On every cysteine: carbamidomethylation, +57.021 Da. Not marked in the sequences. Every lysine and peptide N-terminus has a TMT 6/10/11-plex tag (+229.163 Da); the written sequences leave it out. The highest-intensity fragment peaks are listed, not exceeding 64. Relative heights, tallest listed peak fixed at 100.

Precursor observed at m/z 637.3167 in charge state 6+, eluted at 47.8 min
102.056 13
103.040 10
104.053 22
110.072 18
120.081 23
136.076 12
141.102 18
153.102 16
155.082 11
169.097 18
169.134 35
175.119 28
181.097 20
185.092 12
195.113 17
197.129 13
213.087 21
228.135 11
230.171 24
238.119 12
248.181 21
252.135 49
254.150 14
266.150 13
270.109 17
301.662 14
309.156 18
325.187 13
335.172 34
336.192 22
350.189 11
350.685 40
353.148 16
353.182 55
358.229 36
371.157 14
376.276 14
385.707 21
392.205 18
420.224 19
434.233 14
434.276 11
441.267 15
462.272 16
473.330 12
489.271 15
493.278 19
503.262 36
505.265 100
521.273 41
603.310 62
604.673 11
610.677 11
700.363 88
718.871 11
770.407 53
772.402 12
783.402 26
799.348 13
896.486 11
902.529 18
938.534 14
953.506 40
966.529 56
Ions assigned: 175.119 -> y1 +R | 603.310 -> y5 | 700.363 -> y6 +P | 350.685 -> y6++ | 358.229 -> b2 +GA | 505.265 -> b3 +M[Oxidation] | 770.407 -> b6 +PPA | 966.529 -> b8 +PV | 783.402 -> y7-H3PO4 | 392.205 -> y7-H3PO4++ | 896.486 -> y8-H3PO4 | 953.506 -> y9-H3PO4 | 718.871 -> y14-H3PO4++ | 441.267 -> b3-CH4SO | 902.529 -> b8-CH4SO | 938.534 -> a8 | 252.135 -> int(PPG) | 266.150 -> int(PPA) | 270.109 -> int(PDG) | 353.182 -> int(PPGT) | 371.157 -> int(PDGT) | 420.224 -> int(PAPPG) | 462.272 -> int(PPAPV) | 521.273 -> int(PPGTPA) | 102.056 -> immonium E | 104.053 -> immonium M | 230.171 -> intact tag
Candidate peptides: {"GAM[Oxidation]PPAPVPPGTPAPPGPATM[Oxidation]MPDGTLGLT[Phospho]PPTTER": 0.90}
Modified residues: oxidation on M3, oxidation on M21 and phosphorylation on T30; Formula: C161[13C]4H266N40[15N]O54PS3; Explained intensity: 59%; Backbone bonds with an ion: 7 of 35; Protein match: Non-POU domain-containing octamer-binding protein (Nono, Q99K48); Residues: 401-436; Residues whose order the peaks leave open: G1-A2, P4-A6, P7-V8, P9-T30, P32-E35

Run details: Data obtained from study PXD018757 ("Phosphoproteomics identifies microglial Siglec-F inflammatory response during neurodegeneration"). The sample is from Mus musculus. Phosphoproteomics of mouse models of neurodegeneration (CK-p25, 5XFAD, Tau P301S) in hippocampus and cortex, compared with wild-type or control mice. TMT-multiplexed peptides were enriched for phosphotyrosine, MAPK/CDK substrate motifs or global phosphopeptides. Sample conditions: method: TMT labelled, phosphopeptide enrichment, LC-MS/MS. The peptides come from proteins digested with trypsin. The fragmentation method was HCD.